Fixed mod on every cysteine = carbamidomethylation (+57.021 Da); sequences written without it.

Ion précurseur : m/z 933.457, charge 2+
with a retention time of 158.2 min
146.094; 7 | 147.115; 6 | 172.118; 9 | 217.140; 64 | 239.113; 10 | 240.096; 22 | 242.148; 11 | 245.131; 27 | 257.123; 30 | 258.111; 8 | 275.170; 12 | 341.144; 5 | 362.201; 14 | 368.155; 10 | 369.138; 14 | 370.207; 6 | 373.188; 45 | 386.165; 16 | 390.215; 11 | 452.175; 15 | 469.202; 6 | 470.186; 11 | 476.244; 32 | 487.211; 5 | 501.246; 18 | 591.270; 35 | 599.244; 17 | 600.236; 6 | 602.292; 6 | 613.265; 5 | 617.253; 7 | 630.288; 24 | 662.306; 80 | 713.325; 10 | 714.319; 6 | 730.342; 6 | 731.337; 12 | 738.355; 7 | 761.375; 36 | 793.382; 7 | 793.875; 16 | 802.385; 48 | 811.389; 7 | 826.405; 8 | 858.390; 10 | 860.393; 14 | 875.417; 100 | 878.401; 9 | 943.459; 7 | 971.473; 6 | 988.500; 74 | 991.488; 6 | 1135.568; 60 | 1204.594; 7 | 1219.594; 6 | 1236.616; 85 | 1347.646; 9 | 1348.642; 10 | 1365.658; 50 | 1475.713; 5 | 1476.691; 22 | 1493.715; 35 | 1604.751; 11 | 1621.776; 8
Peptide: MIQQETFLNVADNSGAK - firm
Mods: none; Theoretical neutral mass: 1864.8989 Da; Backbone bonds with an ion: 13 of 16; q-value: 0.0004
Fragment assignments: [(242.148, "int(IQ)"), (245.131, "b2+"), (257.123, "int(QQ)"), (275.170, "y3+"), (362.201, "y4+"), (368.155, "int(QQE-H2O)"), (370.207, "int(IQQ)"), (373.188, "b3+"), (386.165, "int(QQE)"), (476.244, "y5+"), (487.211, "int(QQET)"), (501.246, "b4+"), (591.270, "y6+"), (602.292, "a5+"), (613.265, "b5-NH3+"), (630.288, "b5+"), (662.306, "y7+"), (713.325, "b6-H2O+"), (731.337, "b6+"), (738.355, "y14-H2O++"), (761.375, "y8+"), (802.385, "y15-H2O++"), (811.389, "y15++"), (858.390, "y9-NH3+"), (860.393, "b7-H2O+"), (875.417, "y9+"), (878.401, "b7+"), (971.473, "y10-NH3+"), (988.500, "y10+"), (991.488, "b8+"), (1135.568, "y11+"), (1204.594, "b10+"), (1219.594, "y12-NH3+"), (1236.616, "y12+"), (1347.646, "y13-H2O+"), (1348.642, "y13-NH3+"), (1365.658, "y13+"), (1475.713, "y14-H2O+"), (1476.691, "y14-NH3+"), (1493.715, "y14+"), (1604.751, "y15-NH3+"), (1621.776, "y15+")]

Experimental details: Sample details: organism: Synechococcus; treatment: cyanophage infection. Cleaved with trypsin. Instrument: Q Exactive; fragmentation: HCD.